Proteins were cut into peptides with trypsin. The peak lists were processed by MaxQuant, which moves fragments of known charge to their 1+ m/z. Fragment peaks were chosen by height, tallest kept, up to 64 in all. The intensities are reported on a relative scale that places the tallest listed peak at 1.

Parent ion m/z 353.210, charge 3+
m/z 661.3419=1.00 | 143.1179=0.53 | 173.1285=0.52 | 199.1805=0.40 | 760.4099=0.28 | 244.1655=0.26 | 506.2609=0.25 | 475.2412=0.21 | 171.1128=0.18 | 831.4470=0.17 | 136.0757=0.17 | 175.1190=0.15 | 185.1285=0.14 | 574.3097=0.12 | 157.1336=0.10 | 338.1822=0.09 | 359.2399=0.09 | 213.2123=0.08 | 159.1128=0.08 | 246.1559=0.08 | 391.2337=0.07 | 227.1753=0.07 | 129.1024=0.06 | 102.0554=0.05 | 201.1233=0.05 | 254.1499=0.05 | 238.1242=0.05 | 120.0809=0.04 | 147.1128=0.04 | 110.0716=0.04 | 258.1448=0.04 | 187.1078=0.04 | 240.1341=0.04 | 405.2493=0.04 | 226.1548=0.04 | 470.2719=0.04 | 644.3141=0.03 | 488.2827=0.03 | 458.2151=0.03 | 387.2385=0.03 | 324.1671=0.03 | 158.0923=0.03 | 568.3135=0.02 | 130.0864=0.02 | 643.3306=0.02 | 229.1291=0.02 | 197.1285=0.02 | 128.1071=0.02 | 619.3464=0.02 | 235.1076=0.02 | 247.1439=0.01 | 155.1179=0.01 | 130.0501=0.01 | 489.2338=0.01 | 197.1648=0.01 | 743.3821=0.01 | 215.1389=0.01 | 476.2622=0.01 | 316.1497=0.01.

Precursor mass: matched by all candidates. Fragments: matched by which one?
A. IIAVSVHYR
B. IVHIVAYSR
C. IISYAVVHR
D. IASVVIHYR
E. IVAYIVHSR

Answer: A
Matching b and y ions: 9 for A, 1 for B, 3 for C, 5 for D and 1 for E.

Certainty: very high, 99%
Ion assignments: 110.0716 H immonium, 136.0757 Y immonium, 143.1179 AV-CO internal, 157.1336 IA-CO internal, 158.0923 y1-NH3+, 159.1128 VS-CO internal, 171.1128 AV internal, 175.1190 y1+, 185.1285 IA internal, 187.1078 VS internal, 199.1805 a2+, 227.1753 b2+, 238.1242 y3++, 240.1341 AVS-H2O internal, 258.1448 AVS internal, 324.1671 SVH internal, 338.1822 y2+, 458.2151 y3-NH3+, 475.2412 y3+, 574.3097 y4+, 643.3306 y5-H2O+, 644.3141 y5-NH3+, 661.3419 y5+, 743.3821 y6-NH3+, 760.4099 y6+, 831.4470 y7+